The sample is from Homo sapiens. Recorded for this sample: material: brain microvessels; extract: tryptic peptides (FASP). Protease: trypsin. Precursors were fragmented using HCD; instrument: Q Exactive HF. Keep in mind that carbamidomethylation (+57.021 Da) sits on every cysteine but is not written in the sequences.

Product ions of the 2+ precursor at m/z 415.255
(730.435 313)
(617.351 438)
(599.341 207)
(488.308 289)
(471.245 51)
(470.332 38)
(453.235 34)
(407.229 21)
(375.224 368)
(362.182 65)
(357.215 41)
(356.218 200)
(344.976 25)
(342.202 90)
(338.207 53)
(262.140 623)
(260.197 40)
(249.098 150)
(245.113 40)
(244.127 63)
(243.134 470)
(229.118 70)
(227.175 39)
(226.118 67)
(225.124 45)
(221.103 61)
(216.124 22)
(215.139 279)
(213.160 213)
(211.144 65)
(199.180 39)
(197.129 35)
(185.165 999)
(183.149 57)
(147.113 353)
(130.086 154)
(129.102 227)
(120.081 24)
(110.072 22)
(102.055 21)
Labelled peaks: y1 147.113, y2 262.140, y3 375.224, y4 488.308, y5 617.351, y6 730.435, b2 213.160, b3 342.202, y1-18 129.102, y1-17 130.086, y2-18 244.127, y2-17 245.113, y3-18 357.215, y5-18 599.341, a2 185.165, internal-LL-28 199.180, internal-LE-28 215.139, internal-LE-18 225.124, internal-LL 227.175, internal-LD 229.118, internal-LE 243.134, internal-LEL-18 338.207, internal-LEL 356.218, internal-ELLD 471.245, immonium E 102.055
Leading candidate: VLELLDK (0.99)
PTMs: none; Calculated mass: 828.4957 Da; Matched intensity: 89%; Bond coverage: 6 of 6; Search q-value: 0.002; Measured neutral mass: 828.495 Da; Specificity: one end was not made by the enzyme